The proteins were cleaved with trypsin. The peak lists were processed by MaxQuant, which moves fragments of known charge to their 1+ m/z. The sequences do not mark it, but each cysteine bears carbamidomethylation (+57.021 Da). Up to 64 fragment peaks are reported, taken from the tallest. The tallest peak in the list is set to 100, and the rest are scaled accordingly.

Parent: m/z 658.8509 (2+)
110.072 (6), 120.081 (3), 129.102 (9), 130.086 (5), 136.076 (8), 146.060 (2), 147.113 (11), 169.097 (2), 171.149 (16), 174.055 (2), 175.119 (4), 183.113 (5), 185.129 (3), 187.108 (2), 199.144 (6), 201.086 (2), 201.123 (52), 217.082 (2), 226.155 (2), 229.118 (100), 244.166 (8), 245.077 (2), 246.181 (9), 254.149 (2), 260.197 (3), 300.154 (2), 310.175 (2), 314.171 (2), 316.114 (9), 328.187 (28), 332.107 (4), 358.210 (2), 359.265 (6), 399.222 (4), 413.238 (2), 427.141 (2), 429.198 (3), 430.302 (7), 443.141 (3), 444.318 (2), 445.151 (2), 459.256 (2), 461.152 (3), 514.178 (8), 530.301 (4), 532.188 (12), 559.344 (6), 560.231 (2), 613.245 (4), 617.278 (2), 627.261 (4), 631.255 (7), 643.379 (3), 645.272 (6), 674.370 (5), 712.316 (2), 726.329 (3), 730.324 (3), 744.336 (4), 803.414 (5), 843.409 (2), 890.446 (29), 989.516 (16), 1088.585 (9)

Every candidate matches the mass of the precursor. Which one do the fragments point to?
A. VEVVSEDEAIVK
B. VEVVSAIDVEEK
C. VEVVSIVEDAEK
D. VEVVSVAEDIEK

A
The b and y ions that match come to 12 for A, 7 for B, 7 for C and 7 for D.

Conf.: very strong, 99%
Explained peaks: y_1-H2O (129.102), y_1-NH3 (130.086), y_1 (147.113), int VS-H2O (169.097), int VV-CO (171.149), int AI (185.129), int VS (187.108), int VV (199.144), int EA (201.086), a_2 (201.123), int SE (217.082), b_2 (229.118), int ED (245.077), y_2 (246.181), b_3-H2O (310.175), int EAI (314.171), int DEA (316.114), b_3 (328.187), int SED (332.107), y_3 (359.265), int EAIV (413.238), int DEAI (429.198), y_4 (430.302), int SEDE (461.152), y_5 (559.344), y_6 (674.370), y_7 (803.414), y_8 (890.446), y_9 (989.516), y_10 (1088.585)